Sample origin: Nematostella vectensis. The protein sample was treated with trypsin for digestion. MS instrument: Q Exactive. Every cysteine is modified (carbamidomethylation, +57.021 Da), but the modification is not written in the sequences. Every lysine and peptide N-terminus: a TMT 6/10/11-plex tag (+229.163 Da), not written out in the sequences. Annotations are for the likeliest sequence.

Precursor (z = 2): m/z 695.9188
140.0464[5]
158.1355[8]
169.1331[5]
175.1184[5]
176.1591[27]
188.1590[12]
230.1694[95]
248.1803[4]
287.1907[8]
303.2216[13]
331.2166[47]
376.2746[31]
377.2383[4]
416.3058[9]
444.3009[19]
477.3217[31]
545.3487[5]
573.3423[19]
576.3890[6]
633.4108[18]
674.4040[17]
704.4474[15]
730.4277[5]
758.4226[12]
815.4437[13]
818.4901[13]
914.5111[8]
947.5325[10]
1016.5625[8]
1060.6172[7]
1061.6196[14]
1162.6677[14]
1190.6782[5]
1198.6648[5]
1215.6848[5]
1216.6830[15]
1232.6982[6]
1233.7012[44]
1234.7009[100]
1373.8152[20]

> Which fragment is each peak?
230.1694 → cleaved tag
303.2216 → a1
331.2166 → b1
376.2746 → y1
416.3058 → a2
444.3009 → b2
477.3217 → y2
545.3487 → a3
573.3423 → b3
576.3890 → y3
633.4108 → y4
704.4474 → y5
730.4277 → a5
758.4226 → b5
815.4437 → b6
818.4901 → y6
914.5111 → b7
947.5325 → y7
1060.6172 → y8

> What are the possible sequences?
1. TIENAGVTK	0.99

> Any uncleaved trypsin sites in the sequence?
It has none.

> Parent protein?
Uncharacterized protein (NEMVEDRAFT_v1g248429, A7T108), residues 130 to 138; it is shared, with other genes numbering 1.

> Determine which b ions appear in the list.
b1, b2, b3, b5, b6 and b7.

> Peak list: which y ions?
y1, y2, y3, y4, y5, y6, y7 and y8.